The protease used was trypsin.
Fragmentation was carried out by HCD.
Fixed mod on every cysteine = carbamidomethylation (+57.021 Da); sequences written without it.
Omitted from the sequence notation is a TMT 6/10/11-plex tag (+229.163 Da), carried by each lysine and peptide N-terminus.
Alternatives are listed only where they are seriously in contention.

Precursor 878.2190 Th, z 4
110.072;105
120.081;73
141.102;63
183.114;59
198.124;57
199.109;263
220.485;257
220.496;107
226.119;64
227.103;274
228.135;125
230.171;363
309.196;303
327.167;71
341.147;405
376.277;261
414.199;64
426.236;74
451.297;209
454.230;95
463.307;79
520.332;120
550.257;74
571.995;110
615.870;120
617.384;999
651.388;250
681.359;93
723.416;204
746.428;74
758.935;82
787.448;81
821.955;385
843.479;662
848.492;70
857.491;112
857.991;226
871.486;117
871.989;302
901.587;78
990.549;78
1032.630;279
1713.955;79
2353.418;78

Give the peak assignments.
120.081: immonium F; 199.109: int PT; 227.103: int PE; 228.135: int NL; 230.171: cleaved tag; 309.196: y4++; 327.167: int PTAG; 341.147: int PEN; 376.277: y1+; 414.199: int PTAGS; 451.297: b5++; 454.230: int PENL; 463.307: y2+; 520.332: y3+; 615.870: b8++; 617.384: y4+; 651.388: b9++; 681.359: int PENLNL; 723.416: b11++; 746.428: y5+; 758.935: b12++; 787.448: b13++; 821.955: b14-H3PO4++; 843.479: y6+; 871.486: b15-H3PO4++; 901.587: b5+; 990.549: y7+; 1032.630: b6+

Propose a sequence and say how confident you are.
KAVGSMPTAGSAGS[Phospho]VPENLNLFPEPGSK (0.99)

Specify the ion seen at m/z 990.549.
That's y7+ at m/z 990.549, in other words the last 7 residues (FPEPGSK), charge 1+.

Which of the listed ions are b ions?
b5, b6, b8, b9, b11, b12 and b13.